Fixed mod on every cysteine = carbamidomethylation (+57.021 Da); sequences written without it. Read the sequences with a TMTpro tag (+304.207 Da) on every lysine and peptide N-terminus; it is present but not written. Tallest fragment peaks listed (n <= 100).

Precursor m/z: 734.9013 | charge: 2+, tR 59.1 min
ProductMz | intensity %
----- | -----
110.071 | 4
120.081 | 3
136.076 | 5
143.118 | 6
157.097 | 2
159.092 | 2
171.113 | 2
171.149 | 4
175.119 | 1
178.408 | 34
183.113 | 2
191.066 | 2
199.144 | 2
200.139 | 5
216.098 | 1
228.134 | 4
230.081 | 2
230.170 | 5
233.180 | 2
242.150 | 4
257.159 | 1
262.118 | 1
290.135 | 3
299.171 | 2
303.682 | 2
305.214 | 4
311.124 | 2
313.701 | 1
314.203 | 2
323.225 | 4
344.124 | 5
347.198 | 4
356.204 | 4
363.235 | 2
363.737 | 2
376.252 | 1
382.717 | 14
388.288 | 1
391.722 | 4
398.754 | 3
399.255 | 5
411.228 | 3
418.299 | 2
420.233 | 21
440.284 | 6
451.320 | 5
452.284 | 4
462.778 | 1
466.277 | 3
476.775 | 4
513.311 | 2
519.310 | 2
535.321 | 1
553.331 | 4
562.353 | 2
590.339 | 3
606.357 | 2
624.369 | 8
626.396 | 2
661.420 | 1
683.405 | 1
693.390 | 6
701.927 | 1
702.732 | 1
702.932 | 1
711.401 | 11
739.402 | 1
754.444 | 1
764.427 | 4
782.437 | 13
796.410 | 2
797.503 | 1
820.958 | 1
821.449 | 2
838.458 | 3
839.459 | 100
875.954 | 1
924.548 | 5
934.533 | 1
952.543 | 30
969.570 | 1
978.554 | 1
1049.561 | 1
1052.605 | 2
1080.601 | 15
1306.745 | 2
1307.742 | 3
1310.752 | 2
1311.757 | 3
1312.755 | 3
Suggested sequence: FTASAGIQVVGD - 99%
Formula: C59[13C]7H106N14[15N]2O21
Monoisotopic mass: 1467.7894 Da
Bonds covered: 10 of 11
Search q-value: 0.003
Peptide ends: one end was not made by the enzyme
Fragment assignments: 120.08 imm(F), 143.12 GI-CO internal, 157.10 VG internal, 171.11 GI internal, 171.15 VV-CO internal, 191.07 y2, 199.14 VV internal, 200.14 QV-CO internal, 216.10 SAG internal, 228.13 QV internal, 242.15 IQ internal, 290.14 y3, 299.17 GIQ internal, 305.21 tag ion, 440.28 IQVV internal, 452.28 b1, 535.32 b2-H2O, 553.33 b2, 606.36 b3-H2O, 624.37 b3, 683.41 a4, 693.39 b4-H2O, 711.40 b4, 754.44 a5, 764.43 b5-H2O, 782.44 b5, 821.45 b6-H2O, 839.46 b6, 924.55 a7, 934.53 b7-H2O, 952.54 b7, 1052.61 a8, 1080.60 b8

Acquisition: The sample was obtained from Homo sapiens. Experimental condition: strain: HCT116; material: cell lysate; extract: soluble fraction after 48-58 °C heat gradient; multiplexed treatments: water control, O-acetyl-ADP-ribose, ADP-ribose, nicotinamide, NAD, AMP (1 mM each). The peptides come from proteins digested with trypsin. These are HCD spectra acquired on Orbitrap Fusion Lumos.